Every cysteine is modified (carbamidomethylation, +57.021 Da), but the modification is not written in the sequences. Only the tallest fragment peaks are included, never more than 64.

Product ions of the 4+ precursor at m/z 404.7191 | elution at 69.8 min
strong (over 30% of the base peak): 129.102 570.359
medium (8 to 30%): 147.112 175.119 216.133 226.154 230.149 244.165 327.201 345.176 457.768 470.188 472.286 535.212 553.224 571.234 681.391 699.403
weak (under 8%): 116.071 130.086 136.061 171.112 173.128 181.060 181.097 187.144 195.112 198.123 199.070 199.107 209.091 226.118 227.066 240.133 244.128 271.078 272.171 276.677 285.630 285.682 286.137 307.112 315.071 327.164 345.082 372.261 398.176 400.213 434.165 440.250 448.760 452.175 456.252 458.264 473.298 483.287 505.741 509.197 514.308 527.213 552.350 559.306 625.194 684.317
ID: EDDKTLSKEPTKPK, probability 99%
Mass error: +0.5 ppm | Precursor neutral mass: 1614.847 Da | Stretches of unproven order: E1-T5, S7-K8, P10-T11
Ions assigned: 147.112 -> y1, 244.165 -> y2, 372.261 -> y3, 570.359 -> y5, 285.682 -> y5^2, 699.403 -> y6, 457.768 -> y8^2, 514.308 -> y9^2, 129.102 -> y1-18, 130.086 -> y1-17, 226.154 -> y2-18, 552.350 -> y5-18, 276.677 -> y5-18^2, 681.391 -> y6-18, 448.760 -> y8-18^2, 227.066 -> b2-18, 470.188 -> b4-18, 571.234 -> b5-18, 684.317 -> b6-18, 400.213 -> precursor-18^4, 327.164 -> internal-DKT-18, 327.201 -> internal-PTK, 345.176 -> internal-DKT

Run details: The study's record names Macaca mulatta and Rattus norvegicus. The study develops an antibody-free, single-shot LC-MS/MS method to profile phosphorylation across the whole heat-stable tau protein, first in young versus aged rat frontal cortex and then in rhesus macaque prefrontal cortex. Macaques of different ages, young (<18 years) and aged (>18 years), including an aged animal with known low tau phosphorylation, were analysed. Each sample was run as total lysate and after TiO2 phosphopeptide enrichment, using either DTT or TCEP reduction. Conditions of this sample: material: dorsolateral prefrontal cortex; time: 28.6 years of age; age group: aged; extract: heat-stable fraction, TiO2 phosphopeptide enrichment. Peptides were produced with trypsin as the protease. Analysis was carried out on Q Exactive.